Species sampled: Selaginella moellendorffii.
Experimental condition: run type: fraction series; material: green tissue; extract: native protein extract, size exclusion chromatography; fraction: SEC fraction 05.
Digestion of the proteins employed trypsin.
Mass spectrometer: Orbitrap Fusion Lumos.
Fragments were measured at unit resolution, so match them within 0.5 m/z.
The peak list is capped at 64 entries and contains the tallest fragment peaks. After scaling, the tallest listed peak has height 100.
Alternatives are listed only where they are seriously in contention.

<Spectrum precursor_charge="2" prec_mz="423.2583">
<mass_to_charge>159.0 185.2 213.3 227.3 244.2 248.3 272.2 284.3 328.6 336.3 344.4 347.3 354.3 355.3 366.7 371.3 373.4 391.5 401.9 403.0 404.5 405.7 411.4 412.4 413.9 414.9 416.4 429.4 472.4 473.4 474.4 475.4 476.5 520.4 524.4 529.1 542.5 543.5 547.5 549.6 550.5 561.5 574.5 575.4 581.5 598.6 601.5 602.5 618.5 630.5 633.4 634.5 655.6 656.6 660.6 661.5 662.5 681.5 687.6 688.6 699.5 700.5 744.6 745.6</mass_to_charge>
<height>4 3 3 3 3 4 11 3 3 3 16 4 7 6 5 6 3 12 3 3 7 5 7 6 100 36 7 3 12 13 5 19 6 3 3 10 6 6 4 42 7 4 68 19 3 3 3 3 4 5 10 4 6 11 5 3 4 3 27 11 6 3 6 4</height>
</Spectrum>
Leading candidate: TGIVQVTK, 0.99
Modifications: none; Chemical formula: C37H68N10O12; Theoretical neutral mass: 844.5018 Da; Mass error: +0.3 ppm; Bonds covered: 7 of 7; Precursor neutral mass: 844.502 Da; Residues whose order the peaks leave open: none
Ion assignments: 244.2 a3; 248.3 y2; 272.2 b3; 344.4 y6++; 347.3 y3; 371.3 b4; 413.9 parent-H2O++; 475.4 y4; 476.5 y4 13C; 574.5 y5; 575.4 y5 13C; 598.6 b6; 681.5 b7-H2O; 687.6 y6; 688.6 y6 13C; 699.5 b7; 700.5 b7 13C; 744.6 y7; 745.6 y7 13C